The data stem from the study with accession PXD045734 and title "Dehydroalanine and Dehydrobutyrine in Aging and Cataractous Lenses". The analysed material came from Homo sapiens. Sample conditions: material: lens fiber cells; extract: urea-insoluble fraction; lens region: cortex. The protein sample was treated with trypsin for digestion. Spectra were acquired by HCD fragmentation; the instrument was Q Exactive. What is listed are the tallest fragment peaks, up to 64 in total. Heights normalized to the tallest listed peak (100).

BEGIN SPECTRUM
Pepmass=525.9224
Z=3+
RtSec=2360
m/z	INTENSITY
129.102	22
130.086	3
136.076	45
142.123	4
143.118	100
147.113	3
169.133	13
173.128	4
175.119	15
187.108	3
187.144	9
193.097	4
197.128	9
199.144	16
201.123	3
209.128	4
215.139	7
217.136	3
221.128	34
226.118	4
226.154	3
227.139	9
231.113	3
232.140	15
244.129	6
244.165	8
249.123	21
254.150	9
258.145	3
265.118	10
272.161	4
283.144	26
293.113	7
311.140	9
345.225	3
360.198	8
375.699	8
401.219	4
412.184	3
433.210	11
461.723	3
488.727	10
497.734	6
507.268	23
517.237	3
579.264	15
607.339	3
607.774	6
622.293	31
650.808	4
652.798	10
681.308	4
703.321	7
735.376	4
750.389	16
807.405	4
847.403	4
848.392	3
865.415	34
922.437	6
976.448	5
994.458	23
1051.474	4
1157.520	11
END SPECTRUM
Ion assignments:
m/z 175.12: y1
m/z 232.14: y2
m/z 360.20: y3
m/z 507.27: y4
m/z 807.41: y6
m/z 922.44: y7
m/z 461.72: y7²⁺
m/z 1051.47: y8
m/z 607.77: y9²⁺
m/z 681.31: y10²⁺
m/z 215.14: b2
m/z 517.24: y8-H2O²⁺
m/z 197.13: b2-H2O
m/z 187.14: a2
m/z 412.18: int(TFY)
m/z 136.08: immonium Y
Candidate: ITFYEDK(+58.01)NFQGR
Estimated probability: 75%
Competing matches: other (25%)
Neutral mass: 1574.745 Da